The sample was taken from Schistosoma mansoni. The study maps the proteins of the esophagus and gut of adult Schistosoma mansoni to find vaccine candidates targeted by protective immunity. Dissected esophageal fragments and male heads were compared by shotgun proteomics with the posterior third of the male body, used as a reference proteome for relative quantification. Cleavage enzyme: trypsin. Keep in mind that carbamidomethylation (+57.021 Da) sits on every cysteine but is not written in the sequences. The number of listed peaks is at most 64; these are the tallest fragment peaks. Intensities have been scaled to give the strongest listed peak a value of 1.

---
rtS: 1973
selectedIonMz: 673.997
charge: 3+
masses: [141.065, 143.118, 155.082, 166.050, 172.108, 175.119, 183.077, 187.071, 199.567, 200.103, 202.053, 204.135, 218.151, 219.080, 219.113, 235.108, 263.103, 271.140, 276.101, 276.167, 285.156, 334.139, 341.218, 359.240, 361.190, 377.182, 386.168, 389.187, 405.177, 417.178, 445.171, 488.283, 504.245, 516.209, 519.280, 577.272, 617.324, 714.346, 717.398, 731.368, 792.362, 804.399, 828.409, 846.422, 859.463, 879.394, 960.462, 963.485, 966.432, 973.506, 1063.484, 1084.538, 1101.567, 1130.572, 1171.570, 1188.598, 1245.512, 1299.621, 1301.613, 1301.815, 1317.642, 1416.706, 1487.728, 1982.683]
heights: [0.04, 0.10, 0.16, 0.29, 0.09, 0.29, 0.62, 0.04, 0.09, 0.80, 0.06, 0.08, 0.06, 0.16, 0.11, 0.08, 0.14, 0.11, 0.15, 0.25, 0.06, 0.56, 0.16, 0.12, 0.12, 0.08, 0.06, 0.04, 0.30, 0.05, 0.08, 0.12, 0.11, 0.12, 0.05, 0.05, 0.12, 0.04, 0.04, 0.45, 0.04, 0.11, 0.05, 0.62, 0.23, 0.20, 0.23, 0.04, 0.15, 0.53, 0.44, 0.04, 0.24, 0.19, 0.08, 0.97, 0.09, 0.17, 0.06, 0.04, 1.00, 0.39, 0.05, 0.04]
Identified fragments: 175.12 y1+ +R, 359.24 y3+ +AI, 488.28 y4+ +E, 617.32 y5+ +E, 731.37 y6+ +N, 859.46 y7+ +K, 973.51 y8+ +N, 1101.57 y9+ +Q, 1188.60 y10+ +S, 1317.64 y11+ +E, 1416.71 y12+ +V, 200.10 b2+ +AQ, 271.14 b3+ +A, 386.17 b4+ +D, 714.35 y6-NH3+, 1084.54 y9-NH3+, 1171.57 y10-NH3+, 1299.62 y11-H2O+, 183.08 b2-NH3+, 516.21 b5-NH3+, 172.11 a2+, 187.07 internal-AD, 219.11 internal-FA, 235.11 internal-DF-CO, 263.10 internal-DF, 334.14 internal-ADF, 405.18 internal-ADFA
Best candidate: AQADFAVESQNKNEEAIR (99%)
Calculated mass: 2018.9657 Da
Bonds covered: 14 of 17
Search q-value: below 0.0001
Measured neutral mass: 2018.969 Da
Order not shown by the fragments: A1-Q2, F5-A6, A16-I17
Probably mixed in: AM(ox)GLNPTESDIGK, charge 2, m/z 674.82; its peaks: 204.14 y2+, 219.08 b2+, 276.10 b3+, 389.19 b4+, 519.28 y5+, 846.42 y8+, 960.46 y9+, 1130.57 y11+